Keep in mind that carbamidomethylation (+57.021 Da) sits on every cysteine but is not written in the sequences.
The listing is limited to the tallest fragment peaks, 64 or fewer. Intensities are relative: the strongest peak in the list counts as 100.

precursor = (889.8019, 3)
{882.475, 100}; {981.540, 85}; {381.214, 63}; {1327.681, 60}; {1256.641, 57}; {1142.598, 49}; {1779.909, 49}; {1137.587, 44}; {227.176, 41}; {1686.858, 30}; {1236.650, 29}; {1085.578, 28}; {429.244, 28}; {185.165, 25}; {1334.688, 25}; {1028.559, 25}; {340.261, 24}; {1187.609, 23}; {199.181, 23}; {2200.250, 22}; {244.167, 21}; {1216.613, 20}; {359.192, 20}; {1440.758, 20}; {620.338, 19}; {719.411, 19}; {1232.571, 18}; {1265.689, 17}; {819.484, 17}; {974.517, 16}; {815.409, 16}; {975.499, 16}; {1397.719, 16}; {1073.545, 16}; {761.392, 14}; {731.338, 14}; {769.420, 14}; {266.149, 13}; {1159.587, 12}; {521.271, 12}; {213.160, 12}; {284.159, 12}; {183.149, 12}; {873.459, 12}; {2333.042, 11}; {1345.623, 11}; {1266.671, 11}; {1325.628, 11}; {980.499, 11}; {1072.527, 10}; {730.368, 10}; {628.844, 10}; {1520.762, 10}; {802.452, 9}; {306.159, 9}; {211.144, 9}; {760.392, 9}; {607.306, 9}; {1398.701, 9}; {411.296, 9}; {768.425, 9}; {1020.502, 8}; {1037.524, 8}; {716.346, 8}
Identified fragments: y2 (244.167); y4 (521.271); y5 (620.338); y6 (719.411); y7 (882.475); y8 (981.540); y11 (1265.689); y19²⁺ (1085.578); b2 (213.160); b8 (819.484); b12 (1216.613); b14²⁺ (730.368); b16 (1686.858); y18-NH3²⁺ (1020.502); b11-NH3 (1142.598); a2 (185.165)
Peptide matches:
1. LVDGILHAPENGWGNLVYVVNYPK (99%)
Monoisotopic mass: 2666.3857 Da | Precursor error: -0.7 ppm | Explained intensity: 34% | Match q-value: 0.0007 | Protein: TAR DNA-binding protein 43 isoform X1 (tardbpb, A0AC58JQD8) | Species: Danio rerio | Residues whose order the peaks leave open: L1-V2, D3-I5, L6-A8, P9-G12, N15-L16, N21-Y22, P23-K24

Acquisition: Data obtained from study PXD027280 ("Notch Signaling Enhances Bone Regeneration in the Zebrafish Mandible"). Biological source: Danio rerio. Sample conditions: material: regenerating mandible tissue. Digest: trypsin. MS instrument: Q Exactive HF. Fragment peaks have been charge-reduced to 1+ wherever their charge could be determined.